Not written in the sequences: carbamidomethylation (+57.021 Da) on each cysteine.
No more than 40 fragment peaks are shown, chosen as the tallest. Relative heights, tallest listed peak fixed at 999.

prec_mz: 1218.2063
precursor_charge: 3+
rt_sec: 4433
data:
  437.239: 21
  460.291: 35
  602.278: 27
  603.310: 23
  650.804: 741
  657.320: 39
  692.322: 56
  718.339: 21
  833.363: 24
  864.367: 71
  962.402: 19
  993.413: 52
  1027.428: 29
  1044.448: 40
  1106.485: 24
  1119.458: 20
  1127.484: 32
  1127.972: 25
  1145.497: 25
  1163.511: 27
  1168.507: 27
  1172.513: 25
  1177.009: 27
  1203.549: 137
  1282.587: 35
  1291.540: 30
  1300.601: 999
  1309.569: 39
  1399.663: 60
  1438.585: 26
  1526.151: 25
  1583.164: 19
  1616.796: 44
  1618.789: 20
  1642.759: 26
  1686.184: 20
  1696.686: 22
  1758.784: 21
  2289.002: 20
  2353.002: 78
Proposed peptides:
1. LGLGFDDDEM(ox)TVEEEKADNEVPPLEGDTEEASR, probability 0.99
Formula: C151H234N38O65S
Monoisotopic mass: 3651.5894 Da
Precursor error: +2.1 ppm
Matched intensity: 89%
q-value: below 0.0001
Protein match: Heat shock protein 83 (A0A7M7J988)
Residues: 684-716
Taxon: Nasonia vitripennis
Order not shown by the fragments: L1-F5, M10-V12, K16-D18, N19-E20, G26-D27, T28-R33
Identified fragments: 1300.601 (y_12) | 650.804 (y_12++) | 1203.549 (y_11) | 2353.002 (b_21) | 864.367 (y_8) | 1399.663 (y_13) | 692.322 (y_6) | 993.413 (y_9) | 1309.569 (b_12) | 1282.587 (y_12-H2O) | 1127.484 (b_20++) | 1291.540 (b_12-H2O) | 1177.009 (b_21++) | 602.278 (y_11++) | 1163.511 (y_21-H2O++) | 1168.507 (b_21-NH3++) | 1642.759 (y_15) | 1438.585 (b_13) | 1172.513 (y_21++) | 1106.485 (y_10) | 833.363 (b_8) | 603.310 (b_6) | 1696.686 (b_15) | 718.339 (b_7) | 437.239 (internal PPLE) | 2289.002 (b_21-CH4SO) | 962.402 (b_9) | 1583.164 (y_28++)

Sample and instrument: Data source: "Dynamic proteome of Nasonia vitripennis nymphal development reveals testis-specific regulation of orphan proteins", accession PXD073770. The sample derives from Nasonia vitripennis. The digestion used trypsin. Spectra from Q Exactive HF.